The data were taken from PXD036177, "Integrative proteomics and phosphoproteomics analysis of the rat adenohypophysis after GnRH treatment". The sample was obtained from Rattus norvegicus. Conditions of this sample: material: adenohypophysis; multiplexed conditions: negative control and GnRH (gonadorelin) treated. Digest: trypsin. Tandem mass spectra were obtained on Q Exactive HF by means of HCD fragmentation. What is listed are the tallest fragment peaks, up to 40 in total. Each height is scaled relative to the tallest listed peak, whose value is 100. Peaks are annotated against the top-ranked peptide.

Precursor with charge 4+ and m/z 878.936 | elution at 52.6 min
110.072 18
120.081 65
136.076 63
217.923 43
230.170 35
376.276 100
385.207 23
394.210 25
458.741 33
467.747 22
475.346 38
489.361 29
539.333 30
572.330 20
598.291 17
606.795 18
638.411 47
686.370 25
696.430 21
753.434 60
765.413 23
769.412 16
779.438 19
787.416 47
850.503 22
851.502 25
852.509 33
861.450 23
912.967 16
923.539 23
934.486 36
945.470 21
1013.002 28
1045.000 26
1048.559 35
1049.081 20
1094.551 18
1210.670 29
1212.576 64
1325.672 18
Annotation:
376.276 y1
475.346 y2
638.411 y3
753.434 y4
852.509 y5
923.539 y6
1045.000 y16(2+)
1094.551 y17(2+)
572.330 b3
686.370 b4
787.416 b5
934.486 b6
1212.576 b8
1325.672 b9
1013.002 y16-CH4SO(2+)
769.412 b5-H2O
110.072 Imm-H
120.081 Imm-F
136.076 Imm-Y
230.170 cleaved tag
Best candidate: (tmt)-DVQNTFYDIVAEFGPM(ox)EHTQAVDYVK(tmt) plus a sodium ion in place of a proton (+21.982 Da), site not determined, probability 0.70; else (tmt)-DVQNTFYDIVAEFGP(ox)MEHTQAVDYVK(tmt) plus a sodium ion in place of a proton (+21.982 Da), site not determined, probability 0.15